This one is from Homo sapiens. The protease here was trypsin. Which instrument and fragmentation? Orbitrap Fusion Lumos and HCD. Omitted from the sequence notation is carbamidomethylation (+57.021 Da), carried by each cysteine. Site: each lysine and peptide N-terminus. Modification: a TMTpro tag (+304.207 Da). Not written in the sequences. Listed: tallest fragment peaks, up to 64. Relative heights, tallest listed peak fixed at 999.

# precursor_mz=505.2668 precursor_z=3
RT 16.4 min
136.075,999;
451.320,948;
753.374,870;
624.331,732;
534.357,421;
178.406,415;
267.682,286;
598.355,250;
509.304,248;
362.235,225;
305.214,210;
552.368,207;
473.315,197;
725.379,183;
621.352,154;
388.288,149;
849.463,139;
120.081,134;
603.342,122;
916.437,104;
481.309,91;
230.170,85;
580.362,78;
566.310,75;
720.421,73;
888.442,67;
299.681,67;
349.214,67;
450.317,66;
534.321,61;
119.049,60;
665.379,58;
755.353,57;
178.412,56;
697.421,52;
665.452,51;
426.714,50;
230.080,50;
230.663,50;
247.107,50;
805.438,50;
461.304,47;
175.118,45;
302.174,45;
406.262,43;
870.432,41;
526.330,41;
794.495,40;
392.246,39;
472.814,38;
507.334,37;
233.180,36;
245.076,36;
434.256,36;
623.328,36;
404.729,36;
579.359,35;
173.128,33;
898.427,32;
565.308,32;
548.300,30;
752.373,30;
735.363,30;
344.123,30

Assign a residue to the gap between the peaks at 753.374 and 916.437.
The observed gap, 163.063, agrees with the residue mass of tyrosine (Y), 163.063.

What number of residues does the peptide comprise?
7 residues in total.

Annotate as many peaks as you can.
y1 (451.320), y2 (598.355), y2++ (299.681), b1 (362.235), b2 (509.304), b3 (624.331), b4 (753.374), b5 (916.437), y2-CH4SO (534.357), y2-CH4SO++ (267.682), y3-CH4SO (697.421), b4-H2O (735.363), b5-H2O (898.427), a2 (481.309), a4 (725.379), a5 (888.442), internal DE (245.076), immonium F (120.081), immonium Y (136.075), cleaved tag (305.214)

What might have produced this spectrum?
- GFDEYM[+15.9949]K, probability 0.99

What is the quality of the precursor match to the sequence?
The calculated m/z is 505.2666, so the error is +0.4 ppm.

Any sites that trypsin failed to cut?
No.